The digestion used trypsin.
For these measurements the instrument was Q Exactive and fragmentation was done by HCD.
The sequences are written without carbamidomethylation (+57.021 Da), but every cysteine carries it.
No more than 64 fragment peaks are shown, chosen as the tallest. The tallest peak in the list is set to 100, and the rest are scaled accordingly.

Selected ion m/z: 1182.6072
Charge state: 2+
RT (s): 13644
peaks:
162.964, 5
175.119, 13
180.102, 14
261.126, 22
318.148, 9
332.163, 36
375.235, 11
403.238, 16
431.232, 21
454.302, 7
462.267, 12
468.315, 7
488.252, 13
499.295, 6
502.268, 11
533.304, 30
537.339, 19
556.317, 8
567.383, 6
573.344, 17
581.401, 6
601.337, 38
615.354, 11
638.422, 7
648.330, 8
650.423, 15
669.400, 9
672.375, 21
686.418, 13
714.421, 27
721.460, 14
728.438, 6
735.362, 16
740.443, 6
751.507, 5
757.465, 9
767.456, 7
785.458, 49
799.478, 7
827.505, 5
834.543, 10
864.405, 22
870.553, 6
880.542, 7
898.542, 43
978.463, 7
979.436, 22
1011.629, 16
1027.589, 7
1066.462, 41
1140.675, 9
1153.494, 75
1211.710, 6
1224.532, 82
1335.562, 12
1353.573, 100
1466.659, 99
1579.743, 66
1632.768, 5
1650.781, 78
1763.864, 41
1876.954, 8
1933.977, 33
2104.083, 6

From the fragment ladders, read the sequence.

At charge 2+, a precursor m/z of 1182.6072 gives a neutral mass of 2363.200 Da.

The y-ion series, read from the C-terminus, with a start of 19.018 (water plus a proton):
y1 175.119: +156.101 = R
y3 375.235: +200.116 = a gap that may be L/I + S, or T + V (this step gives no order)
y4 462.267: +87.032 = S
y5 533.304: +71.037 = A
y6 648.330: +115.026 = D
y7 735.362: +87.032 = S
y8 864.405: +129.043 = E
y9 979.436: +115.031 = D
y10 1066.462: +87.026 = S
y11 1153.494: +87.032 = S
y12 1224.532: +71.038 = A
y13 1353.573: +129.041 = E
y14 1466.659: +113.086 = L/I
y15 1579.743: +113.084 = L/I
y16 1650.781: +71.038 = A
y17 1763.864: +113.083 = L/I
y18 1876.954: +113.090 = L/I
y19 1933.977: +57.023 = G
y21 2104.083: +170.106 = a gap that may be A + V, or G + L/I (this step gives no order)
What remains between the final y ion and the whole peptide (MH+)? 260.12 = a gap that may be L/I + M(+15.99), or P + Y (this step gives no order)

The b ions, taken from the N-terminus, build up from a proton (1.007):
b2 261.126: +260.119 = a gap that may be L/I + M(+15.99), or P + Y (this step gives no order)
b3 332.163: +71.037 = A
b4 431.232: +99.069 = V
b5 488.252: +57.020 = G
b6 601.337: +113.085 = L/I
b7 714.421: +113.084 = L/I
b8 785.458: +71.037 = A
b9 898.542: +113.084 = L/I
b10 1011.629: +113.087 = L/I
b11 1140.675: +129.046 = E
b12 1211.710: +71.035 = A

These steps get as far as [260.119]AVGLLALLEASSDESDAS[200.116]R, leaving the gaps open. Each L may be isoleucine.

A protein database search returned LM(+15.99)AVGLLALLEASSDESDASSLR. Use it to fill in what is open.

LM(+15.99) weighs 260.119, for the gap of 260.119.
SL weighs 200.116, for the gap of 200.116.
Whole peptide: calculated 2363.189 Da, measured 2363.200.

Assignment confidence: 0.99
Annotation: 175.119 [y1], 261.126 [b2], 318.148 [int. M(+15.99)AV], 332.163 [b3], 375.235 [y3], 403.238 [a4], 431.232 [b4], 462.267 [y4], 488.252 [b5], 533.304 [y5], 537.339 [b6-64], 573.344 [a6], 601.337 [b6], 648.330 [y6], 650.423 [b7-64], 714.421 [b7], 721.460 [b8-64], 735.362 [y7], 757.465 [a8], 785.458 [b8], 834.543 [b9-64], 864.405 [y8], 870.553 [a9], 898.542 [b9], 979.436 [y9], 1011.629 [b10], 1066.462 [y10], 1140.675 [b11], 1153.494 [y11], 1211.710 [b12], 1224.532 [y12], 1335.562 [y13-18], 1353.573 [y13], 1466.659 [y14], 1579.743 [y15], 1632.768 [y16-18], 1650.781 [y16], 1763.864 [y17], 1876.954 [y18], 1933.977 [y19], 2104.083 [y21]